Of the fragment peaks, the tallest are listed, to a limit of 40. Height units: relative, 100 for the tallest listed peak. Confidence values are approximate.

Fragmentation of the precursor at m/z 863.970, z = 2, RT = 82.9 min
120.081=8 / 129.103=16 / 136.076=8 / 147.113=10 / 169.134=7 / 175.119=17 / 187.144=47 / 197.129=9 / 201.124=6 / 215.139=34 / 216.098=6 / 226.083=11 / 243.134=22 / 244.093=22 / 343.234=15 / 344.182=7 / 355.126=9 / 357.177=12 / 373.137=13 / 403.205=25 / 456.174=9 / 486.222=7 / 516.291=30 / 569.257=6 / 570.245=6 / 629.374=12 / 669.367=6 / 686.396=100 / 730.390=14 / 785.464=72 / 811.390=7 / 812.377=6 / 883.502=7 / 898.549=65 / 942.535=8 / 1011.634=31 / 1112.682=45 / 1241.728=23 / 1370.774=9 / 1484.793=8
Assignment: LENEETLLVGILGNGR (confident)
Share of listed intensity explained: 75% | Cleavages seen: 12 of 15 | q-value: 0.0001 | Neutral mass: 1725.925 Da
Fragment annotation:
| m/z | ion |
|---|---|
| 175.119 | y1 |
| 215.139 | a2 |
| 216.098 | int. EN-CO |
| 226.083 | int. EN-H2O |
| 243.134 | b2 |
| 244.093 | int. EN |
| 344.182 | int. ETL |
| 355.126 | int. ENE-H2O |
| 357.177 | b3 |
| 373.137 | int. ENE |
| 403.205 | y4 |
| 486.222 | b4 |
| 516.291 | y5 |
| 629.374 | y6 |
| 669.367 | y7-NH3 |
| 686.396 | y7 |
| 785.464 | y8 |
| 811.390 | b7-H2O |
| 898.549 | y9 |
| 1011.634 | y10 |
| 1112.682 | y11 |
| 1241.728 | y12 |
| 1370.774 | y13 |

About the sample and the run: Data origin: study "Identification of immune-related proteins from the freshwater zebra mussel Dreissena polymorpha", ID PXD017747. Organism of origin: Dreissena polymorpha. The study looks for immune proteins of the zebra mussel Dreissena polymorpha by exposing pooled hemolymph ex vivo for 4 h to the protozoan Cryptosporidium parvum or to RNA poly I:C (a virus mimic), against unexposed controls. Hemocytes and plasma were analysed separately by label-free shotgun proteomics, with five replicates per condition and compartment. Enzyme used for proteolysis: trypsin. MS used: Q Exactive HF.